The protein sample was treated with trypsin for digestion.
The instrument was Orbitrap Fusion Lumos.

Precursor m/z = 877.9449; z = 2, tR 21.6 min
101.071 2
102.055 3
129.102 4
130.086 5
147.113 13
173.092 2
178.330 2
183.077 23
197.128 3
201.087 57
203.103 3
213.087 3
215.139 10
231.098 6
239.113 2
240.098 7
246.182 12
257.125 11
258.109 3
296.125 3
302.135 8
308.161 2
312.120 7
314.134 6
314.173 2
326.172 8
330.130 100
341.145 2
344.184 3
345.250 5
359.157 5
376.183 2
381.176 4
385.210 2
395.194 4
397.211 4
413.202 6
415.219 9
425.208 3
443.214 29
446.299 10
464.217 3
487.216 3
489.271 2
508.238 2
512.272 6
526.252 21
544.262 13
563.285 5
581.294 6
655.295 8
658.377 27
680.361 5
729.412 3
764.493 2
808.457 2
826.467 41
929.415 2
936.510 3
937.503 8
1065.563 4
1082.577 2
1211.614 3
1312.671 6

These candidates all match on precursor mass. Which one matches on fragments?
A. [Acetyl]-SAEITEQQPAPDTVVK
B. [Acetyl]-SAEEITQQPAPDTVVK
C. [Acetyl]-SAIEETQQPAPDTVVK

Select A ([Acetyl]-SAEITEQQPAPDTVVK).

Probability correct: 99%
Peak annotations:
101.071 immonium Q
102.055 a1
129.102 y1-18
130.086 y1-17
147.113 y1
173.092 a2
183.077 b2-18
197.128 int IT-18
201.087 b2
203.103 int TE-28
213.087 int PD
215.139 int IT
231.098 int TE
240.098 int EQ-18
246.182 y2
257.125 int QQ
258.109 int EQ
296.125 int PDT-18
302.135 a3
312.120 b3-18
314.134 int PDT
314.173 int AEI
326.172 int EIT-18
330.130 b3
341.145 int TEQ-18
344.184 int EIT
345.250 y3
359.157 int TEQ
381.176 int PAPD
413.202 int PDTV
415.219 a4
425.208 b4-18
443.214 b4
446.299 y4
487.216 int TEQQ
512.272 int PDTVV
526.252 b5-18
544.262 b5
581.294 int PAPDTV
655.295 b6-18
658.377 y6
729.412 y7
808.457 y8-18
826.467 y8
929.415 b8
936.510 y9-18
937.503 y9-17
1065.563 y10-17
1082.577 y10
1211.614 y11
1312.671 y12